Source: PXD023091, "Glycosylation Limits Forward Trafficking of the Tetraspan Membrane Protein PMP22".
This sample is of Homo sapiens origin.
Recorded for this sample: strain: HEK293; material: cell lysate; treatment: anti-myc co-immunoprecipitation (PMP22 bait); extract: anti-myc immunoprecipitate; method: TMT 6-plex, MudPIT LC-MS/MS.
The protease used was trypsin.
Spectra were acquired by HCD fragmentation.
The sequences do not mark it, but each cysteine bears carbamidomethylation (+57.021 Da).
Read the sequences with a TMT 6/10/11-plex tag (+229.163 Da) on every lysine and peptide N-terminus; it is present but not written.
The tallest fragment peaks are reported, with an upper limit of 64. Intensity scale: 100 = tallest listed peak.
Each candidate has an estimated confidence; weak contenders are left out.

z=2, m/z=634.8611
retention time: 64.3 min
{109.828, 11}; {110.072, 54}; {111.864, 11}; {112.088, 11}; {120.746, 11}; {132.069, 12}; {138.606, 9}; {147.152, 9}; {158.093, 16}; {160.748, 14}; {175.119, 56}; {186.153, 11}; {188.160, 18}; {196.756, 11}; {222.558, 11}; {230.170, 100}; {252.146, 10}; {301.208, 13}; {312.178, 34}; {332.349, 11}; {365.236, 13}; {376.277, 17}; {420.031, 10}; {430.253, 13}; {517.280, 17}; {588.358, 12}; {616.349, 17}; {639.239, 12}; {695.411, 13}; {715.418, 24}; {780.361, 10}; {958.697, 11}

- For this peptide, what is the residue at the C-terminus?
  Arginine (R)

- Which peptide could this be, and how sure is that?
  AESVVLEHR
How sure: near certain, 99%
Competing matches: none

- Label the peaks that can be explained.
  - immonium H, 110.07
- immonium R-NH3, 112.09
- y1-NH3, 158.09
- y1, 175.12
- whole tag, 230.17
- b1, 301.21
- y2, 312.18
- b2, 430.25
- b3, 517.28
- a4, 588.36
- b4, 616.35
- b5, 715.42

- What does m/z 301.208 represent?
  m/z 301.208 is labelled b1, which refers to the first residue (A), charge 1+.

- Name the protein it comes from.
  Chitinase domain-containing protein 1 (CHID1, Q9BWS9), residues 57 to 65.

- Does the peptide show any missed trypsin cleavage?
  Missed cleavages: none.